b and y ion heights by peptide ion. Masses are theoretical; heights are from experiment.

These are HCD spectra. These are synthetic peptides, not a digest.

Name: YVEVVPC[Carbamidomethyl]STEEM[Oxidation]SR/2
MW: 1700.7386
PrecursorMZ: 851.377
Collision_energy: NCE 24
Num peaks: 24
175.119 1 y1
262.151 2 y2
263.139 87 b2
392.182 184 b3
409.186 5 y3
491.250 407 b4
538.229 7 y4
556.721 147 y9(2+)
590.318 188 b5
606.255 38 y10(2+)
667.272 7 y5
687.371 3 b6
720.311 13 y12(2+)
768.319 8 y6
769.845 2 y13(2+)
847.402 2 b7
855.351 13 y7
934.434 2 b8
1015.382 14 y8
1112.435 999 y9
1211.503 124 y10
1310.572 38 y11
1439.614 26 y12
1440.602 16 b12

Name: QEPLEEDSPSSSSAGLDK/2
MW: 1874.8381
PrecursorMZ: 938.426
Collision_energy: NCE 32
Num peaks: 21
147.113 129 y1
258.108 336 b2
262.140 230 y2
355.161 115 b3
375.224 53 y3
432.245 306 y4
474.735 31 y10(2+)
503.282 159 y5
590.314 190 y6
677.346 223 y7
761.349 26 y15(2+)
764.378 197 y8
809.876 824 y16(2+)
851.411 140 y9
948.463 999 y10
1035.495 737 y11
1150.522 484 y12
1279.565 511 y13
1408.607 506 y14
1521.692 91 y15
1618.744 441 y16

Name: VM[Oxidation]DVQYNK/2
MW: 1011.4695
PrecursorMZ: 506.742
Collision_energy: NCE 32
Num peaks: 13
147.113 157 y1
247.111 193 b2
261.156 299 y2
362.138 338 b3
424.219 380 y3
457.208 130 y7(2+)
461.206 96 b4
552.278 251 y4
589.265 72 b5
651.346 263 y5
752.328 19 b6
766.373 999 y6
913.408 437 y7

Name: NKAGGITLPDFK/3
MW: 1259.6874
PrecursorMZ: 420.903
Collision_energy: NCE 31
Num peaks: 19
147.113 152 y1
243.145 78 b2
253.634 176 y4(2+)
294.181 711 y2
310.176 15 y5(2+)
314.182 55 b3
321.682 33 b7(2+)
371.204 15 b4
409.208 150 y3
428.225 226 b5
474.263 16 y9(2+)
484.264 16 b10(2+)
506.261 999 y4
541.309 209 b6
573.830 7 y11(2+)
619.345 130 y5
642.357 183 b7
720.393 120 y6
755.441 13 b8

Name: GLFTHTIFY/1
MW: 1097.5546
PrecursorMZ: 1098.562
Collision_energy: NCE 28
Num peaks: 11
318.181 30 b3
329.150 35 y2
419.229 33 b4
556.288 369 b5
657.336 999 b6
680.340 247 y5
770.420 787 b7
781.388 94 y6
917.488 560 b8
928.456 33 y7
1041.540 8 y8

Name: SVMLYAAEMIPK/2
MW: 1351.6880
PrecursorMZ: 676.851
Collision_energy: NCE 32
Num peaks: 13
147.113 459 y1
187.108 657 b2
244.166 999 y2
318.148 639 b3
357.250 144 y3
431.232 110 b4
617.333 85 y5
688.370 204 y6
759.407 324 y7
922.470 481 y8
1035.554 215 y9
1109.537 76 b10
1166.595 151 y10

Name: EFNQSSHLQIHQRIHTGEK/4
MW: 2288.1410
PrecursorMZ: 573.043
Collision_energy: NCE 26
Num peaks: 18
147.113 92 y1
277.118 68 b2
484.767 29 y8(2+)
532.962 154 y13(3+)
553.297 29 y9(2+)
561.973 323 y14(3+)
573.629 204 b14(3+)
590.983 999 y15(3+)
609.839 50 y10(2+)
633.670 325 y16(3+)
661.318 36 b11(2+)
671.684 891 y17(3+)
672.005 878 b17(3+)
673.868 44 y11(2+)
715.019 58 b18(3+)
720.707 104 y18(3+)
730.410 99 y12(2+)
885.972 80 y15(2+)

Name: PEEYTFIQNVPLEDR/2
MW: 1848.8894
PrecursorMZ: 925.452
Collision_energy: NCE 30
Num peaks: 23
175.119 200 y1
227.103 487 b2
290.146 155 y2
356.145 746 b3
419.188 55 y3
519.209 268 b4
532.273 32 y4
620.256 111 b5
629.325 999 y5
728.394 200 y6
767.325 190 b6
842.437 341 y7
880.409 91 b7
970.495 601 y8
1008.467 26 b8
1083.579 456 y9
1122.510 40 b9
1221.579 57 b10
1230.648 403 y10
1331.695 347 y11
1494.759 148 y12
1623.801 92 y13
1752.844 28 y14

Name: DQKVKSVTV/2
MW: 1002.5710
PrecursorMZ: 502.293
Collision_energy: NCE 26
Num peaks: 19
118.086 198 y1
219.134 999 y2
244.093 680 b2
318.202 25 y3
343.695 9 b6(2+)
372.188 103 b3
380.750 205 y7(2+)
393.229 91 b7(2+)
405.234 53 y4
443.753 496 b8(2+)
444.779 856 y8(2+)
471.256 301 b4
533.329 314 y5
599.351 72 b5
632.398 498 y6
686.383 56 b6
760.493 606 y7
785.452 330 b7
886.499 112 b8

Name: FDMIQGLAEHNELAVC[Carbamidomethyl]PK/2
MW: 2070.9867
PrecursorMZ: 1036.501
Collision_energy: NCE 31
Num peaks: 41
147.113 165 y1
244.166 999 y2
263.103 567 b2
394.143 832 b3
404.196 874 y3
503.265 174 y4
507.227 160 b4
534.269 51 y9(2+)
574.302 244 y5
634.309 35 y11(2+)
635.286 61 b5
687.386 146 y6
690.851 36 y12(2+)
692.307 87 b6
693.311 67 b12(2+)
719.361 154 y13(2+)
783.391 90 y14(2+)
785.372 24 b14(2+)
805.391 53 b7
816.428 96 y7
839.933 106 y15(2+)
876.428 41 b8
905.453 131 y16(2+)
930.471 224 y8
962.966 14 y17(2+)
963.448 26 b17(2+)
1005.471 32 b9
1067.530 366 y9
1142.530 67 b10
1196.573 260 y10
1256.573 71 b11
1267.610 435 y11
1380.694 87 y12
1385.615 108 b12
1437.715 409 y13
1498.699 110 b13
1565.774 170 y14
1569.737 165 b14
1668.805 142 b15
1678.858 27 y15
1828.836 65 b16

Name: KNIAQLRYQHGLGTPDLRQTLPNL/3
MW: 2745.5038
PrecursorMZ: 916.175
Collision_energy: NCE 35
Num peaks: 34
243.145 215 b2
246.145 245 y2
343.198 776 y3
356.229 155 b3
427.266 37 b4
456.282 48 y4
494.290 40 b8(2+)
555.325 42 b5
558.320 53 b9(2+)
626.849 196 b10(2+)
655.360 423 b11(2+)
711.902 139 b12(2+)
740.413 169 b13(2+)
790.936 93 b14(2+)
841.489 164 y7
880.476 38 y16(2+)
896.976 86 b16(2+)
954.573 999 y8
987.573 82 b8
1031.569 72 b18(2+)
1095.598 82 b19(2+)
1096.600 107 y19(2+)
1115.632 225 b9
1146.122 76 b20(2+)
1160.630 91 y20(2+)
1166.653 558 y10
1196.148 316 y21(2+)
1202.664 52 b21(2+)
1252.690 197 y22(2+)
1252.691 197 b10
1267.700 87 y11
1309.712 189 y23(2+)
1309.712 189 b11
1324.722 186 y12

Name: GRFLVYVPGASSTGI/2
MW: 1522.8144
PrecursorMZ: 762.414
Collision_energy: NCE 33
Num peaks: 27
132.102 49 y1
189.123 112 y2
214.130 21 b2
290.171 103 y3
361.198 14 b3
377.203 21 y4
418.245 33 b7(2+)
464.235 23 y5
466.771 11 b8(2+)
474.282 46 b4
495.282 18 b9(2+)
530.801 23 b10(2+)
535.272 8 y6
573.351 133 b5
592.294 11 y7
689.346 634 y8
736.414 352 b6
788.415 41 y9
835.482 999 b7
932.535 9 b8
951.478 3 y10
989.557 57 b9
1060.594 99 b10
1147.626 83 b11
1234.658 58 b12
1335.706 12 b13
1392.727 25 b14

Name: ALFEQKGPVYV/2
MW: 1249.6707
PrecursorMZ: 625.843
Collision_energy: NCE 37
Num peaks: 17
118.086 258 y1
185.128 680 b2
281.150 999 y2
332.197 181 b3
380.218 41 y3
461.239 170 b4
477.271 111 y4
534.292 90 y5
589.298 78 b5
662.387 259 y6
717.393 21 b6
774.414 271 b7
790.446 59 y7
871.467 38 b8
919.488 78 y8
970.536 95 b9
1066.557 83 y9